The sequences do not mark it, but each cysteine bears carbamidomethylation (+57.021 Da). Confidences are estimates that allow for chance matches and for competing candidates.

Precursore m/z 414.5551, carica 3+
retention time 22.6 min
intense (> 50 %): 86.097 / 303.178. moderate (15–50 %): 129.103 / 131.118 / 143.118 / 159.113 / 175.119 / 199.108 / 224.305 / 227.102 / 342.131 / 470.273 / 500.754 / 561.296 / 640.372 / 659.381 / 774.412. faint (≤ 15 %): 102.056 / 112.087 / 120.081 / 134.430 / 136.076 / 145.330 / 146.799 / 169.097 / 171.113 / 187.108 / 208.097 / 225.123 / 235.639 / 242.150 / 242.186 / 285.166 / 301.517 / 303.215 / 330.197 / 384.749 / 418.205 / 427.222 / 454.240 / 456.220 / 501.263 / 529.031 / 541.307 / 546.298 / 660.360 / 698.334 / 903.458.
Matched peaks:
| m/z | ion |
|---|---|
| 175.119 | y1 |
| 303.178 | y2 |
| 418.205 | y3 |
| 546.298 | y4 |
| 659.381 | y5 |
| 330.197 | y5 2+ |
| 774.412 | y6 |
| 903.458 | y7 |
| 500.754 | y8 2+ |
| 242.150 | b2 |
| 285.166 | y2-H2O |
| 225.123 | b2-NH3 |
| 199.108 | int. PE-CO |
| 227.102 | int. PE |
| 242.186 | int. IK |
| 342.131 | int. PED |
| 698.334 | int. PEDIKD |
| 86.097 | imm(L/I) |
| 102.056 | imm(E) |
| 112.087 | imm(R-NH3) |
Leading candidate: LQPEDIKDQR [confident]
Mods: none | Molecular formula: C52H88N16O19 | Monoisotopic mass: 1240.6412 Da | Precursor error: +1.9 ppm | Backbone bonds with an ion: 8 of 9 | Source protein: Cytochrome bc1 complex Rieske iron-sulfur subunit (OGH68_09435, A0ABY6I6T7) | Species: Streptomyces peucetius | Observed mass: 1240.643 Da

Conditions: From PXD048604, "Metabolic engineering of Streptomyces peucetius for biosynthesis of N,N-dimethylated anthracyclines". The specimen is from Streptomyces peucetius subsp. caesius. Protease for the digest: trypsin. These are HCD spectra acquired on Q Exactive HF.